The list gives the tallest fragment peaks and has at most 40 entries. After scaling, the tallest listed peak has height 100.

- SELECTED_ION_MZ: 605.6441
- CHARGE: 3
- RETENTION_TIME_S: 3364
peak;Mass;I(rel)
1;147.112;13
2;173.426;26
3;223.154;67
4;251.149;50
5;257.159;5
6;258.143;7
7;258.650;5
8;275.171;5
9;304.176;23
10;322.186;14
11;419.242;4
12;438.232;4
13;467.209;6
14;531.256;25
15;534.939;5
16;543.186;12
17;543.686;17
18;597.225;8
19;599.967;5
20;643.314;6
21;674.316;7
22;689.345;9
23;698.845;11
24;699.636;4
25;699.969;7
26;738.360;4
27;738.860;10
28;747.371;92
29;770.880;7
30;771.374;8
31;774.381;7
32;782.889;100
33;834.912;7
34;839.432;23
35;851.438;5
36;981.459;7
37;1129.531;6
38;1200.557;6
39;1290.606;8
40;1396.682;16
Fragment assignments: y1+ at 147.112, y2+ at 275.171, y3+ at 438.232, y6+ at 851.438, y8+ at 1129.531, y9+ at 1200.557, y11+ at 1396.682, y11++ at 698.845, y12++ at 747.371, y13++ at 782.889, y14++ at 839.432, b2+ at 251.149, b3+ at 322.186, b4+ at 419.242, b5++ at 258.650, b12++ at 689.345, b13++ at 770.880, b14++ at 834.912, y2-H2O+ at 257.159, y2-NH3+ at 258.143, y12-H2O++ at 738.360, y12-NH3++ at 738.860, y13-NH3++ at 774.381, b3-H2O+ at 304.176, a2+ at 223.154, precursor-NH3+++ at 599.967
Peptide call: HIAPPVAYDREQYQK (0.99)
PTMs: none; Calculated monoisotopic mass: 1813.9111 Da; Explained intensity: 78%; Bonds covered: 11 of 14; Species: Enterocloster hominis

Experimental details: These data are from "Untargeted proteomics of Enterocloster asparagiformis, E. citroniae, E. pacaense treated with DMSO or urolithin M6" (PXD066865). Conditions of this sample: material: cell lysate; treatment: vehicle (DMSO); time: 4 h. Digestion of the proteins employed trypsin. Measured on Orbitrap Fusion.